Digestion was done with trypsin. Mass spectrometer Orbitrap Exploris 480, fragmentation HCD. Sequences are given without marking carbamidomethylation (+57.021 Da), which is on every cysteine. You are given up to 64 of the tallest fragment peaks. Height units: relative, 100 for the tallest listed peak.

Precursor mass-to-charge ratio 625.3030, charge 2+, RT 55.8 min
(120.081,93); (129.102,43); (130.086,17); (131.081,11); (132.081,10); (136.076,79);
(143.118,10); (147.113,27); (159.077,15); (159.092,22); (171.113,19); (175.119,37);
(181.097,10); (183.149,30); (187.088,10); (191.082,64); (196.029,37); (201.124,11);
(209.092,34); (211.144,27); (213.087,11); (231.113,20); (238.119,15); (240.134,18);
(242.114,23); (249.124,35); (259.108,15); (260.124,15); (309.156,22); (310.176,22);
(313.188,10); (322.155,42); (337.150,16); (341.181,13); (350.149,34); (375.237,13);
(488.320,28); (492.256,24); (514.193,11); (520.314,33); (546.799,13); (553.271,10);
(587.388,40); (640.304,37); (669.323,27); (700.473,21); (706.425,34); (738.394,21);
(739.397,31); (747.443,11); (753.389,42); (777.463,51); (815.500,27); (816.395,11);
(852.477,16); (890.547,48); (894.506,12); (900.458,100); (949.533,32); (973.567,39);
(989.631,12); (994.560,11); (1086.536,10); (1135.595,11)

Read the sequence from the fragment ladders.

Precursor record: m/z 625.3030 | charge 2+ | neutral mass 1248.591 Da.

y fragments, read from the C-terminus, starting with one water and one proton (19.018):
y1 175.119: +156.101 = R
y? 553.271: +378.152 = an open gap
y? 640.304: +87.033 = S
y? 753.389: +113.085 = L/I
y? 900.458: +147.069 = F
y? 1086.536: +186.078 = W
Remainder from the last y ion to MH+: 163.06 = Y

Combined: YWFLS<378.152>R. These steps give only the mass of each gap. L stands for leucine or isoleucine, which have the same mass.

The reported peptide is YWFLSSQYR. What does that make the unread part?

The gap of 378.152 is SQY, calculated 378.154.
Its calculated mass is 1248.593 Da, and the precursor gives 1248.591.

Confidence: firm
Peak labels: [(120.081, "immonium F"), (136.076, "immonium Y"), (159.092, "immonium W"), (175.119, "y1"), (322.155, "a2"), (350.149, "b2"), (553.271, "y4"), (640.304, "y5"), (753.389, "y6"), (900.458, "y7"), (1086.536, "y8")]